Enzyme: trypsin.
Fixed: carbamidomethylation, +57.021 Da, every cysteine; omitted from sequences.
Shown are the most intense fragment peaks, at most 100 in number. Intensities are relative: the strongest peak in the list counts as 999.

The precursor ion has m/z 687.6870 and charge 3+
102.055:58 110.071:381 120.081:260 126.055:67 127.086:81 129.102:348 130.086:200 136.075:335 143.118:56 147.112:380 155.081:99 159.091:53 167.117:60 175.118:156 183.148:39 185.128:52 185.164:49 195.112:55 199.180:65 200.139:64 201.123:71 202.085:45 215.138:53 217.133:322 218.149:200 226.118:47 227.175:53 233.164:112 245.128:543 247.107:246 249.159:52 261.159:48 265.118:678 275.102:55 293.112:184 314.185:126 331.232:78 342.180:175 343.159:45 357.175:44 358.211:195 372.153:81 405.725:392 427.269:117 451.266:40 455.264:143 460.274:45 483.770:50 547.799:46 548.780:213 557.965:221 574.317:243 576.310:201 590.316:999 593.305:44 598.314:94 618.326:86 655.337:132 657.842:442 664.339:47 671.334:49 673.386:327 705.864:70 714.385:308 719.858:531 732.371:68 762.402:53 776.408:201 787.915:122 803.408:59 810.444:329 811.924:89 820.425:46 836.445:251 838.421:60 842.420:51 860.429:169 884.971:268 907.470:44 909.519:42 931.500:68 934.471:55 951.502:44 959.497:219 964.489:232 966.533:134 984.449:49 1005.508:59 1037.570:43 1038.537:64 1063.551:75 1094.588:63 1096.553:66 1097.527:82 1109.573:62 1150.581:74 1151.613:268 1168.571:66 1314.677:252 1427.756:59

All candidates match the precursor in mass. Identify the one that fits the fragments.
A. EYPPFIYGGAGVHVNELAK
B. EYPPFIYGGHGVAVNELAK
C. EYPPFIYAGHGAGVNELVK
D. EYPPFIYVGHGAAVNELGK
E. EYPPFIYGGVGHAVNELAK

Chosen: A (EYPPFIYGGAGVHVNELAK).

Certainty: confident, 99%
Peak annotations:
ion	m/z
a1	102.055
imm. H	110.071
imm. F	120.081
y1-H2O	129.102
y1-NH3	130.086
imm. Y	136.075
y1	147.112
PP-CO internal	167.117
LA internal	185.128
PP internal	195.112
y2-H2O	200.139
y2-NH3	201.123
PF-CO internal	217.133
y2	218.149
FI-CO internal	233.164
PF internal	245.128
FI internal	261.159
a2	265.118
b2-H2O	275.102
b2	293.112
y3	331.232
PPF internal	342.180
VNE internal	343.159
NEL internal	357.175
PFI internal	358.211
b3-H2O	372.153
y7²⁺	405.725
y8²⁺	455.264
y4	460.274
y9²⁺	483.770
y11²⁺	547.799
y16³⁺	557.965
y5	574.317
y12²⁺	576.310
y17³⁺	590.316
PPFIY internal	618.326
y13²⁺	657.842
y6	673.386
y14-NH3²⁺	705.864
y14²⁺	714.385
y15²⁺	787.915
y7	810.444
y16²⁺	836.445
y17²⁺	884.971
y8	909.519
y9	966.533
y10	1037.570
y11	1094.588
y12	1151.613
y13	1314.677
y14	1427.756